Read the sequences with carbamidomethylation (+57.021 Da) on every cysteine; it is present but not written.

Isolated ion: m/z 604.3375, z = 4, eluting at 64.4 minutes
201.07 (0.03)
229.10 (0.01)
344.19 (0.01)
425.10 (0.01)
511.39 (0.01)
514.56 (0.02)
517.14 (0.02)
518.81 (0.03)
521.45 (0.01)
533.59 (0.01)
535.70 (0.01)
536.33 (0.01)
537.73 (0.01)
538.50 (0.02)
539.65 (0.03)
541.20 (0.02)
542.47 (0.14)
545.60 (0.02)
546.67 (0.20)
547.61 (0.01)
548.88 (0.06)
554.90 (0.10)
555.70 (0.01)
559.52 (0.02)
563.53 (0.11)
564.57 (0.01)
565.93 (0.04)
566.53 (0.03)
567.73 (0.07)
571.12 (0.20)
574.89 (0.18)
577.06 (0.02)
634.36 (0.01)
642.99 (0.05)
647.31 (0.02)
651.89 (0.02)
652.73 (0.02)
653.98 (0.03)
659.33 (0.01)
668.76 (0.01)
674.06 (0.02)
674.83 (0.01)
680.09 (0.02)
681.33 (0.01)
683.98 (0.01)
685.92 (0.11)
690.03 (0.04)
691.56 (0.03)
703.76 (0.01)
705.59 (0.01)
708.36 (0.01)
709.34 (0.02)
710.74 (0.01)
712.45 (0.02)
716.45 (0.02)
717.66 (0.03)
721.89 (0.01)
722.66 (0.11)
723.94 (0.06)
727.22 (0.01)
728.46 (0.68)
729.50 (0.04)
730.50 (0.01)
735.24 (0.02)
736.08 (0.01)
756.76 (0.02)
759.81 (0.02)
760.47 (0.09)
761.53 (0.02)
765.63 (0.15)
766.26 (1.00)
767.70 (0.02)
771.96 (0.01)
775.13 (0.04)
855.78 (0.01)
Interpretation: DLDIKAAKPKPENKLTYQQLT, almost certain, 99%
PTMs: none | Formula: C108H180N28O34 | Matched intensity: 45% | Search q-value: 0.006 | Protein match: Enolase 1-1 (eno101, P40370) | Protein positions: 259-279 | Protein's organism: Schizosaccharomyces pombe | Observed mass: 2413.321 Da | Order taken from the database: D1-A7, K8-E12, N13-K14, L15-Q19, L20-T21
Assigned peaks: a2 (201.07) | y9++ or b15+++ (554.90) | y14+++ (563.53) | b12++ (653.98) | b19+++ (728.46) | b14-H2O++ or b20+++ (766.26) | b14++ (775.13)

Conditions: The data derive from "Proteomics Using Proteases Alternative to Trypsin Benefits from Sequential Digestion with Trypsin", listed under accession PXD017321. The sample derives from Schizosaccharomyces pombe OY26. Sample details: strain: oy26; material: whole cell lysate; extract: in-gel digest with AspN. Protease: Asp-N. Instrument = LTQ Orbitrap Elite; fragmentation = CID. Fragment tolerance: 0.5 m/z.